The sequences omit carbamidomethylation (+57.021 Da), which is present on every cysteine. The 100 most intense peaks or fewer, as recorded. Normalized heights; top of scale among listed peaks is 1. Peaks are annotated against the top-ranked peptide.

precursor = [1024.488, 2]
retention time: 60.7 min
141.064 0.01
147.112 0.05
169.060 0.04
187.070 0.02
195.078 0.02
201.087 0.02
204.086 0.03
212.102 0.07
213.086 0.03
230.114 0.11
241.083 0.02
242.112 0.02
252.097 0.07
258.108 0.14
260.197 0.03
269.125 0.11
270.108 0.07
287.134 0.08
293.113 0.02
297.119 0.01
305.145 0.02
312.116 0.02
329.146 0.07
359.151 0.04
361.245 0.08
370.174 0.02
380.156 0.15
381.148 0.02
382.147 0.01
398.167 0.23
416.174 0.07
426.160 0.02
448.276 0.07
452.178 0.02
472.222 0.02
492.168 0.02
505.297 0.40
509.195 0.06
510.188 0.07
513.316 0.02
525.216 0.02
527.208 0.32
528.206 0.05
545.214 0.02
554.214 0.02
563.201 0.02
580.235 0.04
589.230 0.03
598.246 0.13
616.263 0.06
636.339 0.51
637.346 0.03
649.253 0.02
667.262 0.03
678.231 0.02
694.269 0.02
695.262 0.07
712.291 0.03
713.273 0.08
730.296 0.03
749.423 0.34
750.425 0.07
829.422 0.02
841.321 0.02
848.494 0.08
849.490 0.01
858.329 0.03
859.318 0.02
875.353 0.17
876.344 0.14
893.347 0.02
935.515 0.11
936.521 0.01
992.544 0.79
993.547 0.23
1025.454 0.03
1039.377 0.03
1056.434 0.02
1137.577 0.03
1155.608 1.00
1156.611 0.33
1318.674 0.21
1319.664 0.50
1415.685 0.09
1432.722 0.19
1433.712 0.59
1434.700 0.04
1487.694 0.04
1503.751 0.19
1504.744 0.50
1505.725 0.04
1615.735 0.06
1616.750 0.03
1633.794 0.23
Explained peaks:
- 1155.608: y11
- 992.544: y10
- 636.339: y6
- 505.297: y5
- 749.423: y7
- 1156.611: y11 13C
- 527.208: b5-H2O
- 993.547: y10 13C
- 398.167: b4-H2O
- 1318.674: y12
- 1432.722: y13
- 1503.751: y14
- 875.353: b8-H2O
- 876.344: b8-NH3
- 258.108: internal QE
- 598.246: b6-H2O
- 269.125: internal GTQ-H2O
- 230.114: internal TQ
- 935.515: y9
- 1415.685: y13-NH3
- 713.273: b7-NH3
- 287.134: internal GTQ
- 361.245: y3
- 848.494: y8
- 212.102: internal TQ-H2O
- 270.108: b3-H2O
- 750.425: y7 13C
- 416.174: b4
- 448.276: y4
- 329.146: internal QEA
- 616.263: b6
- 147.112: y1
- 169.060: b2-H2O
- 260.197: y2
- 730.296: b7
- 712.291: b7-H2O
- 637.346: y6 13C
- 545.214: b5
- 1056.434: b9
- 201.087: internal EA
- 187.070: b2
- 936.521: y9 13C
- 849.490: y8 13C
Peptide candidates:
1. EGTQEANYYGSVIMGSTIK - 99%
Mods: none
Theoretical neutral mass: 2046.9568 Da
Matched intensity: 67%
Backbone bonds with an ion: 16 of 18
Source protein: inositol-3-phosphate synthase (SMACR_06543, A0A8S8ZXD5)
Location: 112-130
Protein's organism: Sordaria macrospora

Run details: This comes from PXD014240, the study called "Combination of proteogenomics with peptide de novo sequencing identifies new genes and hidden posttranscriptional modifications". The sample was sourced from Sordaria macrospora. Sample details: strain: R19027 (wild type); genotype: wild type; genome: PRJNA391581; material: mycelium; time: 7 days; medium: BMM liquid medium; method: trypsin digestion, pH 8. Protein digestion was performed with trypsin.